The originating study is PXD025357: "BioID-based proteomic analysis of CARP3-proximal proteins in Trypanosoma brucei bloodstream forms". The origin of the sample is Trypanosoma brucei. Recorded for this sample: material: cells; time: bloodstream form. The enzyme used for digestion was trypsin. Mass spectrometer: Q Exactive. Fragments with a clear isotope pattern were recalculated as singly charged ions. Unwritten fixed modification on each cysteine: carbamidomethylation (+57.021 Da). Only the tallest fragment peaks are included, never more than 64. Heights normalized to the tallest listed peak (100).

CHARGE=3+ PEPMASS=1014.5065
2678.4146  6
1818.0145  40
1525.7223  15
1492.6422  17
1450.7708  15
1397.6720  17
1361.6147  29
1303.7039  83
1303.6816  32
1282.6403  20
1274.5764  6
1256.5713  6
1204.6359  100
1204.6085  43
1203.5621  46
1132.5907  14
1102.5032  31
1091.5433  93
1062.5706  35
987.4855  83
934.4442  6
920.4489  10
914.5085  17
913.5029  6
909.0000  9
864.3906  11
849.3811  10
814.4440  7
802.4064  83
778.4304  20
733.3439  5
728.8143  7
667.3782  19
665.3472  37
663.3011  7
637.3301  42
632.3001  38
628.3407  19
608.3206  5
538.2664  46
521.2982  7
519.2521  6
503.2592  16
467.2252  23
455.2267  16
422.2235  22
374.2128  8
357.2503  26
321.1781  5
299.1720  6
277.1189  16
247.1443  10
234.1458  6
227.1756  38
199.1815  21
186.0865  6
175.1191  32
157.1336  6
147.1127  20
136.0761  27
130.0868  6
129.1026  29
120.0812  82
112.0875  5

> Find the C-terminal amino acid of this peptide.
It is arginine (R).

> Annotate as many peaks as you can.
1204.6359: b11+, 1091.5433: b10+, 802.4064: y7+, 1303.7039: b12+, 987.4855: y9+, 120.0812: immonium F, 1203.5621: y11+, 538.2664: b5+, 637.3301: b6+, 632.3001: y5+, 175.1191: y1+, 1102.5032: y10+, 1361.6147: y13+, 467.2252: b4+, 455.2267: internal KPND, 503.2592: y4+, 1450.7708: b13+, 247.1443: internal VF, 374.2128: y3+, 299.1720: internal QAV, 186.0865: internal GQ, 1256.5713: y12-H2O+, 112.0875: immonium R-NH3

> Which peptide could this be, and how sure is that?
[Gln->pyro-Glu]-QVQQAVKPNDIVFVMSATDGQGIEEQAR
Estimated probability: 99%
Other candidates: nothing close